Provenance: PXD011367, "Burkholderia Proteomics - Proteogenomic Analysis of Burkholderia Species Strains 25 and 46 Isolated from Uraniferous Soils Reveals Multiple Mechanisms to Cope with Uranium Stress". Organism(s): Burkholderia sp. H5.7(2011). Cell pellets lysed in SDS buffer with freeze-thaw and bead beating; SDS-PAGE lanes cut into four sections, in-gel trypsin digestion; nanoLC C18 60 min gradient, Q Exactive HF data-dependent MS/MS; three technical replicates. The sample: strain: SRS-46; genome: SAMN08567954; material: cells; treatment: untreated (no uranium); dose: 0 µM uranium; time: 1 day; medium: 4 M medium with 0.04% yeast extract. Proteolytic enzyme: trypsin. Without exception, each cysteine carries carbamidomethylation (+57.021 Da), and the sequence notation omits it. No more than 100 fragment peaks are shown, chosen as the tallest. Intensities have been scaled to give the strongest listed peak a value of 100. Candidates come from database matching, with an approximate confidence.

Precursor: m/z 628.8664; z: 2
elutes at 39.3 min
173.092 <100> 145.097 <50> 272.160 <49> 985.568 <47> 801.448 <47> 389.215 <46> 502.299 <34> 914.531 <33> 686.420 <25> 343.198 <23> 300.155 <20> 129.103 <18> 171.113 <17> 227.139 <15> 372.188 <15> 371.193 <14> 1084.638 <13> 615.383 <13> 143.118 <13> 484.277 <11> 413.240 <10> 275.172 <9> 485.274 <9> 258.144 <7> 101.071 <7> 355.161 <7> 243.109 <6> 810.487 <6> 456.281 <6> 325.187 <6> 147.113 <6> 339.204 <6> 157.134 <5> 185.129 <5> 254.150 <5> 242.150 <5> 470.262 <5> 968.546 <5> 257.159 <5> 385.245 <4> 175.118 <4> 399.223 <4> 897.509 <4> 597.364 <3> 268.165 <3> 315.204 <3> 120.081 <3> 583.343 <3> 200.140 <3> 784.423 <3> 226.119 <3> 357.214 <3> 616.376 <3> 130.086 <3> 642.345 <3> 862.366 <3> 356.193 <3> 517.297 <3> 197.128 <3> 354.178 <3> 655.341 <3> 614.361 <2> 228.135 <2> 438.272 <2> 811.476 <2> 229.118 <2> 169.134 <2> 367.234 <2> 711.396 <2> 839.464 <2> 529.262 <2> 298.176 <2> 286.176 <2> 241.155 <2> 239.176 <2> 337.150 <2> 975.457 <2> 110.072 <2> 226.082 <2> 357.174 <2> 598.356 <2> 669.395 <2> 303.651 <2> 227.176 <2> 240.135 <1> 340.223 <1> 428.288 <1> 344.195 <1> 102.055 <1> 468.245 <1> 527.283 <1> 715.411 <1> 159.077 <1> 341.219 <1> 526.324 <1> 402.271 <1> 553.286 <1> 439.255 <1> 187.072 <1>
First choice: TAVALDAIINQK (almost certain)
Modifications: none; Molecular formula: C55H97N15O18; Error: +3.7 ppm; Bonds covered: 10 of 11; Observed mass: 1255.718 Da
Identified fragments: b2 173.09, a2 145.10, b3 272.16, y9 985.57, y7 801.45, y3 389.22, y4 502.30, y8 914.53, y6 686.42, b4 343.20, int ALD 300.16, y1-H2O 129.10, int AV 171.11, y3-NH3 372.19, int ALDA 371.19, y10 1084.64, y5 615.38, int AV-CO 143.12, int LDAI 413.24, y2 275.17, y4-NH3 485.27, y2-NH3 258.14, Q immonium 101.07, int NQ 243.11, b5 456.28, b4-H2O 325.19, y1 147.11, int AL-CO 157.13, int AL 185.13, b3-H2O 254.15, int AVA 242.15, y9-NH3 968.55, y2-H2O 257.16, int VALD 399.22, y8-NH3 897.51, a4 315.20, int IN-CO 200.14, y7-NH3 784.42, y1-NH3 130.09, b7 642.35, int INQ 356.19, int IN 228.14, b5-H2O 438.27, int LD 229.12, y5-NH3 598.36, y6-NH3 669.40, int II 227.18, a5 428.29, int DA-CO 159.08, int IIN 341.22, int DA 187.07